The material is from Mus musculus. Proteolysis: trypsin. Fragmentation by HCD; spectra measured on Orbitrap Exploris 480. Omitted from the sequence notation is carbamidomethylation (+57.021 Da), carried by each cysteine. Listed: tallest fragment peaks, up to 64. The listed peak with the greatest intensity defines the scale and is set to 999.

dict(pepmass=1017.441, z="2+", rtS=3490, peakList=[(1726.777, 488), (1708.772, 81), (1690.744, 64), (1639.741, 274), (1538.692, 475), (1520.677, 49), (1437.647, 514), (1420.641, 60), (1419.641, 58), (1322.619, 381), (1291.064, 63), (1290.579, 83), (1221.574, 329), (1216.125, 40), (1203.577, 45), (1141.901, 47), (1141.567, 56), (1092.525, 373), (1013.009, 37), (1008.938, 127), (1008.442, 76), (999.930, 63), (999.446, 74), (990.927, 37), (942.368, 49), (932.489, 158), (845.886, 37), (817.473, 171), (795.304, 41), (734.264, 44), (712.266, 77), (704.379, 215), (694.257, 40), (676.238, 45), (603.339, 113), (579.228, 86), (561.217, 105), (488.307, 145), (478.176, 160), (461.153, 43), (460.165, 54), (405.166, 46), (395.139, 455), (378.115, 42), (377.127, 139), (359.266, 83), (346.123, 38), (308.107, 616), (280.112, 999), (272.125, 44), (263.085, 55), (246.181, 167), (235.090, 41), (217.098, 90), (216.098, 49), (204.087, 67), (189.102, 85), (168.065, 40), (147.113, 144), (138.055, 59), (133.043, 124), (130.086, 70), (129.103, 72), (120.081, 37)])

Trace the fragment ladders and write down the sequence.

The precursor ion (m/z 1017.441, charge 2+) has a neutral mass of 2032.867 Da.

Take water plus a proton (19.018) as the start and read the y series from the C-terminus:
y1 147.113: +128.095 = K
y2 246.181: +99.068 = V
y3 359.266: +113.085 = L/I
y4 488.307: +129.041 = E
y5 603.339: +115.032 = D
y6 704.379: +101.040 = T
y7 817.473: +113.094 = L/I
y8 932.489: +115.016 = D
y9 1092.525: +160.036 = C(+57.02)
y10 1221.574: +129.049 = E
y11 1322.619: +101.045 = T
y12 1437.647: +115.028 = D
y13 1538.692: +101.045 = T
y14 1639.741: +101.049 = T
y15 1726.777: +87.036 = S
Delta (MH+ - last y): 307.10 = a gap consistent with C(+57.02) + F

b-ion series, N-terminus onward, starting at 1.007 (a proton):
b2 308.107: +307.100 = a gap consistent with C(+57.02) + F
b3 395.139: +87.032 = S
b 712.266: +317.127 = a gap consistent with M + W
b 942.368: +230.102 = a gap consistent with E + T, or M + V

That gives {307.100}STTDTECDLTDELVK; these steps do not settle the rest. L stands for leucine or isoleucine, which have the same mass.

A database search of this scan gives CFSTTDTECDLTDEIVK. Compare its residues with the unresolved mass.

Gap 307.100 -> C(+57.02)F (307.099)
Peptide mass: 2032.861 Da (calculated).

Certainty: very strong, 99%
Assigned peaks: 280.112: a2 | 308.107: b2 | 1437.647: y12 | 1726.777: y15 | 1538.692: y13 | 395.139: b3 | 1322.619: y11 | 1092.525: y9 | 1221.574: y10 | 1639.741: y14 | 704.379: y6 | 817.473: y7 | 246.181: y2 | 478.176: b4-H2O | 932.489: y8 | 488.307: y4 | 147.113: y1 | 377.127: b3-H2O | 1008.938: parent-NH3++ | 133.043: a1 | 603.339: y5 | 579.228: b5-H2O | 359.266: y3 | 1708.772: y15-H2O | 712.266: b6 | 1008.442: parent-H2O++ | 129.103: y1-H2O | 130.086: y1-NH3 | 1420.641: y12-H2O isotope | 1419.641: y12-H2O | 942.368: b8 | 1520.677: y13-H2O | 1203.577: y10-H2O | 795.304: b7-H2O | 694.257: b6-H2O | 346.123: internal DTE | 120.081: imm(F)